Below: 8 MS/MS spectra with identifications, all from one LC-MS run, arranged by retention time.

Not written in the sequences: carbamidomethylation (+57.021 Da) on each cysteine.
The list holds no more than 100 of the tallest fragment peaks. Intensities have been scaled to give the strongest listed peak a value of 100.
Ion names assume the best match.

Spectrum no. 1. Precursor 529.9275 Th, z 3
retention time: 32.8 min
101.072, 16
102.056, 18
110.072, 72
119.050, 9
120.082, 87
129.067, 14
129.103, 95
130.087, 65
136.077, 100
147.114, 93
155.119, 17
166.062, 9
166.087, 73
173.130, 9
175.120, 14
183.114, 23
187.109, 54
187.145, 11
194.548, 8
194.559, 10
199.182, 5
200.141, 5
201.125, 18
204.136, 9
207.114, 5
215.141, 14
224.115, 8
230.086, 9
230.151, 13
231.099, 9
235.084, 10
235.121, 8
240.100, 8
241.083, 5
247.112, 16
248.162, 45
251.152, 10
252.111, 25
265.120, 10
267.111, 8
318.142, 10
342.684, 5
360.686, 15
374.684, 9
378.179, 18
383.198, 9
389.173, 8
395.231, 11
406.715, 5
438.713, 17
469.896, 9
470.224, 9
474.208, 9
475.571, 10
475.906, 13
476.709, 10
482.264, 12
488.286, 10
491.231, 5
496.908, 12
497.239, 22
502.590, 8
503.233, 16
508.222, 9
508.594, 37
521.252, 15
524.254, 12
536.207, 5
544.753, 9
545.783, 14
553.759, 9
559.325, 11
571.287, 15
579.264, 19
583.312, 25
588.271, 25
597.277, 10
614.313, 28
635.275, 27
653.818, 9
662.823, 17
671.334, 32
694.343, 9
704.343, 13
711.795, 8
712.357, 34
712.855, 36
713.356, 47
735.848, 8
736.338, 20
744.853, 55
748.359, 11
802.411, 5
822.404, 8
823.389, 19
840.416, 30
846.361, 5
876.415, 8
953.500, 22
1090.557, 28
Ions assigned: 147.114 is y1 +K, 248.162 is y2 +T, 395.231 is y3 +F, 482.264 is y4 +S, 583.312 is y5 +T, 712.357 is y6 +E, 840.416 is y7 +Q, 953.500 is y8 +L, 1090.557 is y9 +H, 545.783 is y9++, 614.313 is y10++ +H, 671.334 is y11++ +N, 744.853 is y12++ +M[Oxidation], 247.112 is b2 +VM[Oxidation], 635.275 is b5 +NHH, 318.142 is b5++, 748.359 is b6 +L, 374.684 is b6++, 876.415 is b7 +Q, 438.713 is b7++, 503.233 is b8++ +E, 553.759 is b9++ +T, 597.277 is b10++ +S, 129.103 is y1-H2O, 130.087 is y1-NH3, 230.151 is y2-H2O, 694.343 is y6-H2O, 822.404 is y7-H2O, 823.389 is y7-NH3, 662.823 is y11-NH3++, 712.855 is y12-CH4SO++, 735.848 is y12-H2O++, 736.338 is y12-NH3++, 183.114 is b2-CH4SO, 544.753 is b9-H2O++, 588.271 is b10-H2O++, 508.594 is precursor-CH4SO+++, 524.254 is precursor-NH3+++, 224.115 is internal NH-CO, 231.099 is internal ET, 251.152 is internal HL, 252.111 is internal NH, 389.173 is internal NHH, 536.207 is internal M[Oxidation]NHH, 101.072 is imm Q, 102.056 is imm E, 110.072 is imm H, 120.082 is imm F, 713.356 is y12-CH4SO++ 13C
First choice: VM[Oxidation]NHHLQETSFTK
Probability correct: 99%
Modifications: oxidation on M2
Calculated monoisotopic mass: 1586.7511 Da
Intensity explained: 64%

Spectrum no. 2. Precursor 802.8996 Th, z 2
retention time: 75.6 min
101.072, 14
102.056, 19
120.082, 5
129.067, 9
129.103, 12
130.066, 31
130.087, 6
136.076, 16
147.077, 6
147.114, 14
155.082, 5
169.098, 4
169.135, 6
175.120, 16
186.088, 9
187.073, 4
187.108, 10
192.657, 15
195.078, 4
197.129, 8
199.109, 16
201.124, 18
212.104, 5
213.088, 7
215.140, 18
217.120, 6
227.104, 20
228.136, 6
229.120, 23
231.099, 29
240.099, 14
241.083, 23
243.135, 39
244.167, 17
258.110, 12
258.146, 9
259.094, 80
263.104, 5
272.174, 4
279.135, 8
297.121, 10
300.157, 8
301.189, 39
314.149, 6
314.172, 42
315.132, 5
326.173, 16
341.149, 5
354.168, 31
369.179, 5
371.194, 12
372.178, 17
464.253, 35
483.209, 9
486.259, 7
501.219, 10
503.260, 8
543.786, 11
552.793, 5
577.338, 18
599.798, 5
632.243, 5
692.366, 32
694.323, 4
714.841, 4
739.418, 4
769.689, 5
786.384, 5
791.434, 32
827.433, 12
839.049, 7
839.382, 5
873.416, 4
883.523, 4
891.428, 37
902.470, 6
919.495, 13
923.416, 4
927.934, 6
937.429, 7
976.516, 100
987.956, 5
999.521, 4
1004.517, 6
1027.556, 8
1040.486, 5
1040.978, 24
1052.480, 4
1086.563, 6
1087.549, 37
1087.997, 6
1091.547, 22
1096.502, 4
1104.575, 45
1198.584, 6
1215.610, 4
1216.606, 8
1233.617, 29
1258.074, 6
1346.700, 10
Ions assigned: 147.114 is y1 +K, 244.167 is y2 +P, 301.189 is y3 +G, 464.253 is y4 +Y, 577.338 is y5 +I, 692.366 is y6 +D, 791.434 is y7 +V, 919.495 is y8 +Q, 976.516 is y9 +G, 1104.575 is y10 +Q, 552.793 is y10++, 1233.617 is y11 +E, 1346.700 is y12 +L, 259.094 is b2 +EE, 372.178 is b3 +L, 501.219 is b4 +E, 129.103 is y1-H2O, 130.087 is y1-NH3, 902.470 is y8-NH3, 1086.563 is y10-H2O, 1087.549 is y10-NH3, 543.786 is y10-H2O++, 1215.610 is y11-H2O, 241.083 is b2-H2O, 354.168 is b3-H2O, 483.209 is b4-H2O, 102.056 is a1, 231.099 is a2, 155.082 is internal GP, 186.088 is internal QG, 201.124 is internal DI-CO, 215.140 is internal EL-CO, 228.136 is internal QV, 229.120 is internal DI, 240.099 is internal EQ-H2O, 243.135 is internal EL, 258.110 is internal EQ, 297.121 is internal EQG-H2O, 314.149 is internal QGQ, 315.132 is internal EQG, 371.194 is internal LEQ, 101.072 is imm Q, 136.076 is imm Y
First choice: EELEQGQVDIYGPK
Probability correct: 99%
Modifications: none
Calculated monoisotopic mass: 1603.7730 Da
Intensity explained: 63%

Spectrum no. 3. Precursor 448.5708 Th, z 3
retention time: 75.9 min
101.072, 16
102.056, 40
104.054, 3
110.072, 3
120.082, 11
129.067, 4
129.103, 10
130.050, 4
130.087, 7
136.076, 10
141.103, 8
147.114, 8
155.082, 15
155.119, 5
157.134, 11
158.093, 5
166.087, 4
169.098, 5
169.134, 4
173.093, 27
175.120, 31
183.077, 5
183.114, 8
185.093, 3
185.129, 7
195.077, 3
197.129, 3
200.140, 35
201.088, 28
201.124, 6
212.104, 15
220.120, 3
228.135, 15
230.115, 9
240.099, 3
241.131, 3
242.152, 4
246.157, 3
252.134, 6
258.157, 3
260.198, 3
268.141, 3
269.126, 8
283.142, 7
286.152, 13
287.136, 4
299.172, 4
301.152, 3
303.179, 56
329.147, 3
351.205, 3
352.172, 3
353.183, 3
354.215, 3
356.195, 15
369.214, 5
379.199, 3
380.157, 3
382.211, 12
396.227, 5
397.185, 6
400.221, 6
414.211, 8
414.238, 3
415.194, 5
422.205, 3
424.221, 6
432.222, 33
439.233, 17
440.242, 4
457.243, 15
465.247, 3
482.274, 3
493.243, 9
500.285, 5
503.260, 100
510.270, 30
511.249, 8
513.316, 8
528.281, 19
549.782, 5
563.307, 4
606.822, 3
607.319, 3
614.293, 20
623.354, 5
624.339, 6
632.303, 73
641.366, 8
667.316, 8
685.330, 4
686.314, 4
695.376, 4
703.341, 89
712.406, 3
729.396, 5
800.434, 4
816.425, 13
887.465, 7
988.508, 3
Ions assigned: 175.120 is y1 +R, 303.179 is y2 +Q, 432.222 is y3 +E, 503.260 is y4 +A, 252.134 is y4++, 632.303 is y5 +E, 703.341 is y6 +A, 352.172 is y6++, 816.425 is y7 +I, 887.465 is y8 +A, 988.508 is y9 +T, 228.135 is b2 +NL, 356.195 is b3 +Q, 457.243 is b4 +T, 528.281 is b5 +A, 641.366 is b6 +I, 712.406 is b7 +A, 158.093 is y1-NH3, 286.152 is y2-NH3, 414.211 is y3-H2O, 415.194 is y3-NH3, 614.293 is y5-H2O, 685.330 is y6-H2O, 686.314 is y6-NH3, 549.782 is y10-H2O++, 606.822 is y11-NH3++, 439.233 is b4-H2O, 510.270 is b5-H2O, 511.249 is b5-NH3, 623.354 is b6-H2O, 624.339 is b6-NH3, 695.376 is b7-NH3, 200.140 is a2, 500.285 is a5, 155.082 is internal TA-H2O, 157.134 is internal AI-CO, 173.093 is internal TA, 183.077 is internal AE-H2O, 185.129 is internal AI, 201.088 is internal AE, 212.104 is internal QT-H2O, 230.115 is internal QT, 242.152 is internal LQ, 283.142 is internal QTA-H2O, 301.152 is internal QTA, 329.147 is internal AEQ, 414.238 is internal LQTA, 101.072 is imm Q, 102.056 is imm E, 607.319 is y11-NH3++ 13C
First choice: NLQTAIAEAEQR
Probability correct: 99%
Modifications: none
Calculated monoisotopic mass: 1342.6841 Da
Intensity explained: 77%

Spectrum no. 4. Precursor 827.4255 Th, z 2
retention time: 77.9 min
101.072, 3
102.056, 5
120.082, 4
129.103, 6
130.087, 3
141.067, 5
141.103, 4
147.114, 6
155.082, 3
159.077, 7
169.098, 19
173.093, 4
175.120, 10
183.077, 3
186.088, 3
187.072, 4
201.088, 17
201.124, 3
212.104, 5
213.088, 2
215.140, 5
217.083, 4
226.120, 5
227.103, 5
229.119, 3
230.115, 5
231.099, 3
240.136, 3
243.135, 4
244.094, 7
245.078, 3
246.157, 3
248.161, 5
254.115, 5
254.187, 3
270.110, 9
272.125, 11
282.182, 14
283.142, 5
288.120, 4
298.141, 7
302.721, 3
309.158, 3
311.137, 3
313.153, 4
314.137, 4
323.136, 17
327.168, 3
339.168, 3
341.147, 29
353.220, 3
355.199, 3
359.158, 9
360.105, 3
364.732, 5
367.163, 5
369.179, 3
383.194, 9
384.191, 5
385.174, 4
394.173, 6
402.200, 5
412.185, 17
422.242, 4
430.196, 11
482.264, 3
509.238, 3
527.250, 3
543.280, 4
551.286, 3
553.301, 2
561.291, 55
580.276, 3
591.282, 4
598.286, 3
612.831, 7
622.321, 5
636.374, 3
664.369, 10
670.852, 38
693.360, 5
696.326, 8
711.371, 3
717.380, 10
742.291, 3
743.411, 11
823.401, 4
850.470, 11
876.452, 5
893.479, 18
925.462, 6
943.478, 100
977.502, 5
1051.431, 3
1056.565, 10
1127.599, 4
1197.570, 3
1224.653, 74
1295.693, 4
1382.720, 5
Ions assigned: 147.114 is y1 +K, 248.161 is y2 +T, 561.291 is y5 +PTD, 717.380 is y7 +GV, 943.478 is y9 +PE, 1056.565 is y10 +I, 1127.599 is y11 +A, 1224.653 is y12 +P, 612.831 is y12++, 1295.693 is y13 +A, 1382.720 is y14 +S, 201.088 is b2 +EA, 272.125 is b3 +A, 359.158 is b4 +S, 430.196 is b5 +A, 527.250 is b6 +P, 598.286 is b7 +A, 711.371 is b8 +I, 129.103 is y1-H2O, 130.087 is y1-NH3, 543.280 is y5-H2O, 925.462 is y9-H2O, 183.077 is b2-H2O, 254.115 is b3-H2O, 341.147 is b4-H2O, 412.185 is b5-H2O, 509.238 is b6-H2O, 580.276 is b7-H2O, 693.360 is b8-H2O, 102.056 is a1, 173.093 is a2, 402.200 is a5, 141.067 is internal AS-H2O, 141.103 is internal AP-CO, 159.077 is internal AS, 169.098 is internal AP, 187.072 is internal EG, 212.104 is internal AAS-H2O, 217.083 is internal TD, 227.103 is internal PE, 230.115 is internal AAS, 240.136 is internal APA, 282.182 is internal PAI, 314.137 is internal PTD, 327.168 is internal ASAP, 353.220 is internal APAI, 355.199 is internal GVPT, 383.194 is internal PEGV
First choice: EAASAPAIPEGVPTDTK
Probability correct: 99%
Modifications: none
Calculated monoisotopic mass: 1652.8257 Da
Intensity explained: 65%

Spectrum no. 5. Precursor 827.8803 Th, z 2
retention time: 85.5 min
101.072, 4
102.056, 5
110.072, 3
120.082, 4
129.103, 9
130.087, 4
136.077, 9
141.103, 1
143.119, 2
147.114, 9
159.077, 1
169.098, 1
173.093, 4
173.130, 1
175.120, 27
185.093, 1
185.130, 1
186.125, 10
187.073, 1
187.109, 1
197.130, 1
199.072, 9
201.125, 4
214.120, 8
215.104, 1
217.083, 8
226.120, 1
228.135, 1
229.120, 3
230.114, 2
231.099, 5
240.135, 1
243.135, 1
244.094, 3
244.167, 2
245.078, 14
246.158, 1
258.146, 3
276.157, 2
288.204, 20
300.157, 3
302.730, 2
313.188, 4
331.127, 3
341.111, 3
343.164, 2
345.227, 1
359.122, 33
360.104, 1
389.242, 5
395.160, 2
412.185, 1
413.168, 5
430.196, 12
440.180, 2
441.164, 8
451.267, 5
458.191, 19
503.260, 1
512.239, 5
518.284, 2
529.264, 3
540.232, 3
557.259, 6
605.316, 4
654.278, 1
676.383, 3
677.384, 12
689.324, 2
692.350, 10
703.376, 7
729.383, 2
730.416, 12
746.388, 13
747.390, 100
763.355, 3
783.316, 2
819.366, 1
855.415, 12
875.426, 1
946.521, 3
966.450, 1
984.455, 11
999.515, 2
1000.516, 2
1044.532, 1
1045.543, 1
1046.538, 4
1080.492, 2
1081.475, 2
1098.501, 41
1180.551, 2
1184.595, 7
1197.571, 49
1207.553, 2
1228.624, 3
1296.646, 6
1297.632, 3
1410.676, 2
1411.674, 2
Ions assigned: 147.114 is y1 +K, 276.157 is y2 +E, 389.242 is y3 +L, 518.284 is y4 +E, 605.316 is y5 +S, 692.350 is y6 +S, 855.415 is y7 +Y, 984.455 is y8 +E, 1098.501 is y9 +N, 1197.571 is y10 +V, 1296.646 is y11 +V, 1410.676 is y12 +N, 245.078 is b2 +N[Deamidated]E, 359.122 is b3 +N, 458.191 is b4 +V, 557.259 is b5 +V, 129.103 is y1-H2O, 130.087 is y1-NH3, 258.146 is y2-H2O, 966.450 is y8-H2O, 1080.492 is y9-H2O, 1081.475 is y9-NH3, 1180.551 is y10-NH3, 341.111 is b3-H2O, 440.180 is b4-H2O, 441.164 is b4-NH3, 540.232 is b5-NH3, 654.278 is b6-NH3, 783.316 is b7-NH3, 217.083 is a2, 331.127 is a3, 430.196 is a4, 529.264 is a5, 819.366 is precursor-NH3++, 186.125 is internal NV-CO, 214.120 is internal NV, 243.135 is internal EL, 244.094 is internal EN, 313.188 is internal NVV, 343.164 is internal ENV, 102.056 is imm E, 136.077 is imm Y, 1411.674 is y12 13C
First choice: N[Deamidated]ENVVNEYSSELEK
Probability correct: 95%
Modifications: deamidation on N1
Calculated monoisotopic mass: 1653.7370 Da
Intensity explained: 52%

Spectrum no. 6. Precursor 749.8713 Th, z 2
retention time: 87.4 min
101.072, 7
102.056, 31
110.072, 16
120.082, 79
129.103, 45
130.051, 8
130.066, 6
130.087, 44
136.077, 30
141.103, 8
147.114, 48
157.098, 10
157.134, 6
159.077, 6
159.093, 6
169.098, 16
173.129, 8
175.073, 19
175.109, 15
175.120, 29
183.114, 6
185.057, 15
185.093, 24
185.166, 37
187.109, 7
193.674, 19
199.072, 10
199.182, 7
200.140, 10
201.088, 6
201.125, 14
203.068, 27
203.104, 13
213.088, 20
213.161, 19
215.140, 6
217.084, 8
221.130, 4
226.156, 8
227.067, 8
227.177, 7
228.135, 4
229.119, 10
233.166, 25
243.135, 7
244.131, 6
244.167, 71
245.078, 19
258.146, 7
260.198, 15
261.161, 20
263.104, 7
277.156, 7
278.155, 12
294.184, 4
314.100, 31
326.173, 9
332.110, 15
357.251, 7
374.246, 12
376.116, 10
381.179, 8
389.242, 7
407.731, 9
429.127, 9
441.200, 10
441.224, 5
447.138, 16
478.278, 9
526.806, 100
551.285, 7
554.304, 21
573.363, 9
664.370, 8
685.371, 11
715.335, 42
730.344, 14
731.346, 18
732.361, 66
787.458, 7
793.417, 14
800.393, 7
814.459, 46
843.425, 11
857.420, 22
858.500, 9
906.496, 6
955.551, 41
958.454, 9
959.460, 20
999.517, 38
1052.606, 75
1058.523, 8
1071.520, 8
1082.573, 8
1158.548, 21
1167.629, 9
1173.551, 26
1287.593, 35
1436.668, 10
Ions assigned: 147.114 is y1 +K, 260.198 is y2 +L, 389.242 is y3 +E, 573.363 is y5 +AI, 787.458 is y7 +DV, 858.500 is y8 +A, 955.551 is y9 +P, 478.278 is y9++, 1052.606 is y10 +P, 526.806 is y10++, 1167.629 is y11 +D, 203.068 is b2 +DS, 332.110 is b3 +E, 447.138 is b4 +D, 129.103 is y1-H2O, 130.087 is y1-NH3, 185.057 is b2-H2O, 314.100 is b3-H2O, 429.127 is b4-H2O, 175.073 is a2, 381.179 is internal DPPA, 551.285 is internal PPADVA, 102.056 is imm E
First choice: DSEDPPADVAIELK
Probability correct: 99%
Modifications: none
Calculated monoisotopic mass: 1497.7199 Da
Intensity explained: 33%

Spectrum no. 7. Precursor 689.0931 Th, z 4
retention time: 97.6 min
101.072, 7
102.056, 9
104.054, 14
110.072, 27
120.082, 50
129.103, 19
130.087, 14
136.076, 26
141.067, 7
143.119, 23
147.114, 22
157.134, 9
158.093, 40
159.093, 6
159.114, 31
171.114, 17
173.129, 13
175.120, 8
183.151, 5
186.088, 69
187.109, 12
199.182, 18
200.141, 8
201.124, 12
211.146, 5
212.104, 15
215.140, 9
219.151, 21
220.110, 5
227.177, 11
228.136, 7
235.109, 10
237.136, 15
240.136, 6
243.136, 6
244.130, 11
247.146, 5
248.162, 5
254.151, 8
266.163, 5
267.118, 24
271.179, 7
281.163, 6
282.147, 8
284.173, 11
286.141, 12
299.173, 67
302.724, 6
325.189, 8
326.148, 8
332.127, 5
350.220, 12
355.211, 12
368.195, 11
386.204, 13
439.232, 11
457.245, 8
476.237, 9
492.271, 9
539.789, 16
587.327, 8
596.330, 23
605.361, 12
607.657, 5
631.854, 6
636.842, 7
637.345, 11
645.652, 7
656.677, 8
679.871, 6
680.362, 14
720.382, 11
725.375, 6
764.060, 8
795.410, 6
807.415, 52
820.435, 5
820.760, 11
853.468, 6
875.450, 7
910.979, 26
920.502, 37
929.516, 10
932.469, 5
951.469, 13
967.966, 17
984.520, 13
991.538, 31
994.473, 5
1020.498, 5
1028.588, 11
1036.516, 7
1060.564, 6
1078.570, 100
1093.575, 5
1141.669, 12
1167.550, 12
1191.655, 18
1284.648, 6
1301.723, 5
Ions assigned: 147.114 is y1 +K, 284.173 is y2 +H, 355.211 is y3 +A, 492.271 is y4 +H, 605.361 is y5 +L, 720.382 is y6 +D, 807.415 is y7 +S, 920.502 is y8 +L, 991.538 is y9 +A, 1078.570 is y10 +S, 539.789 is y10++, 1191.655 is y11 +L, 596.330 is y11++, 631.854 is y12++ +A, 820.435 is b8, 129.103 is y1-H2O, 130.087 is y1-NH3, 266.163 is y2-H2O, 1060.564 is y10-H2O, 587.327 is y11-H2O++, 679.871 is y13-H2O++, 680.362 is y13-NH3++, 299.173 is internal NAL, 386.204 is internal TNAV, 104.054 is imm M, 110.072 is imm H
First choice: [Acetyl]-ALTNAVAHVDDMPNALSALSDLHAHK
Probability correct: 90%
Modifications: acetylation on the N-terminus
Calculated monoisotopic mass: 2752.3603 Da
Intensity explained: 39%

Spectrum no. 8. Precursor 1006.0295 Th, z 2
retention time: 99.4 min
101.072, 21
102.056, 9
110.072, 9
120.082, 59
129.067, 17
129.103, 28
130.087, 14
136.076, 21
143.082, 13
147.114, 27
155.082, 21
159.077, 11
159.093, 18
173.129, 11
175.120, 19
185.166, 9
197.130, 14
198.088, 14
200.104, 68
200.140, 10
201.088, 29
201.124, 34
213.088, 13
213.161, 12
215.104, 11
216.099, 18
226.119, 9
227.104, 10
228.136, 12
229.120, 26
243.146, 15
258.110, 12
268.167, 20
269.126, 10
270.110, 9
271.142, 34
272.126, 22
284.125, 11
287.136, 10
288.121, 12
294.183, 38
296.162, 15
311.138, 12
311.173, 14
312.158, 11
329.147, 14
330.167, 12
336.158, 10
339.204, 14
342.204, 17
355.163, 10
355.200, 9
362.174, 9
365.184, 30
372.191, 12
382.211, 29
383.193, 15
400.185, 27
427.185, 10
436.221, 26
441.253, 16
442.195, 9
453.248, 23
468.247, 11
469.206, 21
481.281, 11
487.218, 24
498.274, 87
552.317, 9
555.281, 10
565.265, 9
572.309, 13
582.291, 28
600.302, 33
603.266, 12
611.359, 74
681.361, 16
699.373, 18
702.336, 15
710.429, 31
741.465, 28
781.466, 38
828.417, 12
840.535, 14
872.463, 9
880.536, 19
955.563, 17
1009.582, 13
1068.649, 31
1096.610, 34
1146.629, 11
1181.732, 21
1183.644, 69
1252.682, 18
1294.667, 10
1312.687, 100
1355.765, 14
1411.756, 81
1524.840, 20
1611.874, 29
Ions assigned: 147.114 is y1 +K, 294.183 is y2 +F, 441.253 is y3 +F, 498.274 is y4 +G, 611.359 is y5 +I, 710.429 is y6 +V, 781.466 is y7 +A, 880.536 is y8 +V, 1009.582 is y9 +E, 1096.610 is y10 +S, 1183.644 is y11 +S, 1312.687 is y12 +E, 1411.756 is y13 +V, 1524.840 is y14 +L, 1611.874 is y15 +S, 129.067 is b2 +GA, 200.104 is b3 +A, 271.142 is b4 +A, 400.185 is b5 +E, 487.218 is b6 +S, 600.302 is b7 +L, 699.373 is b8 +V, 828.417 is b9 +E, 129.103 is y1-H2O, 130.087 is y1-NH3, 1294.667 is y12-H2O, 469.206 is b6-H2O, 582.291 is b7-H2O, 681.361 is b8-H2O, 101.072 is a2, 243.146 is a4, 372.191 is a5, 572.309 is a7, 143.082 is internal AA, 173.129 is internal SL-CO, 185.166 is internal LV-CO, 201.088 is internal AE, 201.124 is internal SL, 213.161 is internal LV, 229.120 is internal VE, 270.110 is internal AES-H2O, 272.126 is internal AAE, 288.121 is internal AES, 312.158 is internal ESL-H2O, 330.167 is internal ESL, 342.204 is internal LVE, 102.056 is imm E, 120.082 is imm F
First choice: GAAAESLVESSEVAVIGFFK
Probability correct: 99%
Modifications: none
Calculated monoisotopic mass: 2010.0310 Da
Intensity explained: 64%

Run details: organism=Homo sapiens. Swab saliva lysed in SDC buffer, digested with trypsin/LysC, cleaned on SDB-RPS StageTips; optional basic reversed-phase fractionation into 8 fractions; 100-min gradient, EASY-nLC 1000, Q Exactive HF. Sample conditions: material: saliva; clinical group: healthy; fraction: 1. Fragmentation was done with HCD.